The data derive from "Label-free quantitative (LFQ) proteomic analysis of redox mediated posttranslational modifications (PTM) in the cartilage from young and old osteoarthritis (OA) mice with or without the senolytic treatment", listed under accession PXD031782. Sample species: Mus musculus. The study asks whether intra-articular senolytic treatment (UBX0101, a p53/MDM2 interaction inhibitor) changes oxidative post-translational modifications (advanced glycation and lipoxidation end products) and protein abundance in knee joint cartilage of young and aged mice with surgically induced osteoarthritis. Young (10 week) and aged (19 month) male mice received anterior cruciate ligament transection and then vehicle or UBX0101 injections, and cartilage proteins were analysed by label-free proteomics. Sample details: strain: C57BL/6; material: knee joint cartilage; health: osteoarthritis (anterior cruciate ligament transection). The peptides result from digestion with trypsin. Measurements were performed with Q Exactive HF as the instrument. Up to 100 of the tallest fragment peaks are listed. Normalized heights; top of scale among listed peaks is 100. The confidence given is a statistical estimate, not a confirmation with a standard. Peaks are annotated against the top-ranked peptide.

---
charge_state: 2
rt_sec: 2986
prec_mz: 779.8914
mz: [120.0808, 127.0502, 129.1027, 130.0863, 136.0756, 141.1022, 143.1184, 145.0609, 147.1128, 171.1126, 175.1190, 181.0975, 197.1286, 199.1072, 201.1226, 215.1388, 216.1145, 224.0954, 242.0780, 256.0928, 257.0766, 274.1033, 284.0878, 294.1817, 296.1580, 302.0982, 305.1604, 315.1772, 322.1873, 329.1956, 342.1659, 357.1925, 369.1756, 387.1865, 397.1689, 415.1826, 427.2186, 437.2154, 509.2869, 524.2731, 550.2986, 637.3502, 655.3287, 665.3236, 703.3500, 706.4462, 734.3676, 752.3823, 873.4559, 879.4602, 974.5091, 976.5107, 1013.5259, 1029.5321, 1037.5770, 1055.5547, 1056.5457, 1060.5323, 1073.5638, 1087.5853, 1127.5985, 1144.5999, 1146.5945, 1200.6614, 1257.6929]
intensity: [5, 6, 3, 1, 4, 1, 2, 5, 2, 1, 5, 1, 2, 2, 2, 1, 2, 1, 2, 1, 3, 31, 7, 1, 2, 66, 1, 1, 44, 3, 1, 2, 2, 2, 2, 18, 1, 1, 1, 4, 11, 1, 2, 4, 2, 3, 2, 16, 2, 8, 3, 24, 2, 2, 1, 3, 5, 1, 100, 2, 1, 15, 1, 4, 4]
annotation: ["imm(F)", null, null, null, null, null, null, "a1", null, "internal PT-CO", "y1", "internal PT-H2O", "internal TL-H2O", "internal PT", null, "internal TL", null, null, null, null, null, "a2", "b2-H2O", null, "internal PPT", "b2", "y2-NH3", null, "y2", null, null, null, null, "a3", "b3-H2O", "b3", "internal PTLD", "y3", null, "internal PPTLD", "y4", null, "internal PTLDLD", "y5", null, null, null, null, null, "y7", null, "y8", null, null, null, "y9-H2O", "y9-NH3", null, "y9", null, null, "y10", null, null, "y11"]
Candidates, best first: {"(+57.02)-DELAPPTLDLDFR": "60%", "DE(+57.02)LAPPTLDLDFR": "5%", "D(+57.02)ELAPPTLDLDFR": "5%"}
Observed mass: 1557.768 Da